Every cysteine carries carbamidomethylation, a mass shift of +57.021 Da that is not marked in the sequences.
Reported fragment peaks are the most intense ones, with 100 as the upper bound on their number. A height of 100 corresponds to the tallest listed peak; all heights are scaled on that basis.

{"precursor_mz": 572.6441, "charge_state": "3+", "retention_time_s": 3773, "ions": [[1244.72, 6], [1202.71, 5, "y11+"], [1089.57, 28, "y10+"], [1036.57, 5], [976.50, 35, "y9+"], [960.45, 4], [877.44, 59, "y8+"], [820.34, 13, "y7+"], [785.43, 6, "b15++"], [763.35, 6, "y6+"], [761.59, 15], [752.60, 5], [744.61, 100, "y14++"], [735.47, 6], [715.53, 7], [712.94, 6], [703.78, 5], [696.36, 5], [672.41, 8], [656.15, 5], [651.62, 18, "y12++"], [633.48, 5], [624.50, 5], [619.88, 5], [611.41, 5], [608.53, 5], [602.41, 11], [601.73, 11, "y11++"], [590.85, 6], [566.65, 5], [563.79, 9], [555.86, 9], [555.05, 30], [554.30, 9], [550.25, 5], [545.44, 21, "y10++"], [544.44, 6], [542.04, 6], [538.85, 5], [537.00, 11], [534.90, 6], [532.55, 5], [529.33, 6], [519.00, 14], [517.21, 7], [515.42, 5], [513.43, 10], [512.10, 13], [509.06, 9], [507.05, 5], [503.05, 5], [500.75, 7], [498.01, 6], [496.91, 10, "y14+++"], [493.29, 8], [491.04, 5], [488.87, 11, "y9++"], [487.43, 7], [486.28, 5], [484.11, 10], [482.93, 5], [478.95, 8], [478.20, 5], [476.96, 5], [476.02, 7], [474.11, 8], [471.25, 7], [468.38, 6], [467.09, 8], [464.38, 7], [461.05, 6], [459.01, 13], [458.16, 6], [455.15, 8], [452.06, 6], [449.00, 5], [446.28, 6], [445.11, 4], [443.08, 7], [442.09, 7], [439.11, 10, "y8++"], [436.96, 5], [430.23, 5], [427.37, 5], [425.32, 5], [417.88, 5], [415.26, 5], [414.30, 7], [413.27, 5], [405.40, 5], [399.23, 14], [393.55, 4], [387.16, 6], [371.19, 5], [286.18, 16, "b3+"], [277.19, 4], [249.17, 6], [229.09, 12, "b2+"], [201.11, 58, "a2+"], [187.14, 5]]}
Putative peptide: DIGEVILVGGMTRMPK (prob. 99%)
PTMs: none | Mass error: -0.3 ppm | Backbone bonds with an ion: 10 of 15 | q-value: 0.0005 | Measured neutral mass: 1714.910 Da | Order taken from the database: D1-I2, M11-P15

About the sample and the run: The sample is from Pogona vitticeps. Tissue homogenized in RIPA buffer with protease inhibitors, trypsin digestion, nanoLC C18 60 min gradient, Orbitrap Fusion Lumos positive DDA, HCD with ion-trap MS2, label-free quantification, Mascot search. Enzyme used for proteolysis: trypsin. For these measurements the instrument was Orbitrap Fusion Lumos. MS2 resolution: low (0.5 m/z tolerance).